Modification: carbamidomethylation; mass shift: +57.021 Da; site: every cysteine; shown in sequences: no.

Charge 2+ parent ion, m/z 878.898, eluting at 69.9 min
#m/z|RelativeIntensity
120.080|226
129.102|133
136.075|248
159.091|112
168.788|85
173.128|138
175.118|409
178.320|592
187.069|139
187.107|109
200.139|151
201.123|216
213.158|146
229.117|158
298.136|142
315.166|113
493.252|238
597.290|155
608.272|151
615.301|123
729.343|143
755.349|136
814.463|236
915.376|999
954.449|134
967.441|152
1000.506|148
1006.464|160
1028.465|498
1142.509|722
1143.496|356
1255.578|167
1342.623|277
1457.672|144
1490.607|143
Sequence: ADLDSLNICFDNFGR
Confidence in the match: near certain, 99%
Modified residues: only the fixed ones; Chemical formula: C75H113N21O26S; Theoretical neutral mass: 1755.7886 Da; Matched intensity: 63%; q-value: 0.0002; Protein: Methionine--tRNA ligase (metG, Q6M0E5); Location: 79-93; Protein's organism: Methanococcus maripaludis; Measured neutral mass: 1755.781 Da; Order not shown by the fragments: A1-D2, N12-G14
Identified fragments:
y1	175.118
y4	493.252
y5	608.272
y6	755.349
y7	915.376
y8	1028.465
y9	1142.509
y10	1255.578
y11	1342.623
y12	1457.672
b2	187.069
b6	615.301
b7	729.343
b6-H2O	597.290
internal SL-CO	173.128
internal SL	201.123
internal DL	229.117
internal SLN	315.166
Imm-F	120.080

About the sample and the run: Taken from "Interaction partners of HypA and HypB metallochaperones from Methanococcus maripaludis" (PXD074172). Species sampled: Methanococcus maripaludis. Conditions of this sample: material: Strep-Tactin affinity-purified protein complexes. Proteins were proteolysed with trypsin. Instrument: Orbitrap Fusion Lumos.